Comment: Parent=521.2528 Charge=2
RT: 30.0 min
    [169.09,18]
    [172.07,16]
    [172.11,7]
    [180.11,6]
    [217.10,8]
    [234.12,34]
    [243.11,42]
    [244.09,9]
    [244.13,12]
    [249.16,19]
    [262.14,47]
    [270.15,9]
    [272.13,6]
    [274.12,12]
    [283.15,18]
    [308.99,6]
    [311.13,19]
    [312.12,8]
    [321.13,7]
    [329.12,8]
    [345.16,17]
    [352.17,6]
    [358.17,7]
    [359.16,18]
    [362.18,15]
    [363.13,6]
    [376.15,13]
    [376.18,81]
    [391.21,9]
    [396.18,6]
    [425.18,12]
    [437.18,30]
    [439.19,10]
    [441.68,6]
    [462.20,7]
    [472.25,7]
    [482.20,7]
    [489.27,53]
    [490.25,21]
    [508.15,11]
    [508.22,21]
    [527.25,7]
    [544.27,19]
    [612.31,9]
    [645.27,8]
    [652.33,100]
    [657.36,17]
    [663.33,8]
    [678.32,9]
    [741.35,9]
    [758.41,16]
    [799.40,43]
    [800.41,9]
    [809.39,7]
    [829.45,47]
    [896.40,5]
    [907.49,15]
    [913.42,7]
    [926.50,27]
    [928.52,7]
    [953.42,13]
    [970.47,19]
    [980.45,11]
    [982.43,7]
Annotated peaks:
262.14  y2
376.18  y3
489.27  y4
652.33  y5
799.40  y6
970.47  y8
243.11  b3
358.17  y3-H2O
359.16  y3-NH3
172.07  int. GN
Match: AGNFYINDK
Estimated probability: 99%
Formula: C47H68N12O15 | Calculated mass: 1040.4927 Da | Share of listed intensity explained: 39% | Bond coverage: 6 of 8 | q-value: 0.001 | Neutral mass: 1040.491 Da | Specificity: one end was not made by the enzyme | Residues whose order the peaks leave open: G2-N3, D8-K9

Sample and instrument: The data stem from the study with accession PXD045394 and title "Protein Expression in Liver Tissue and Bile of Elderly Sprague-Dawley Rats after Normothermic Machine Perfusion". Sample species: Rattus norvegicus. Conditions of this sample: strain: Sprague-Dawley; material: liver tissue. Protease used: trypsin. Instrument of acquisition: impact II.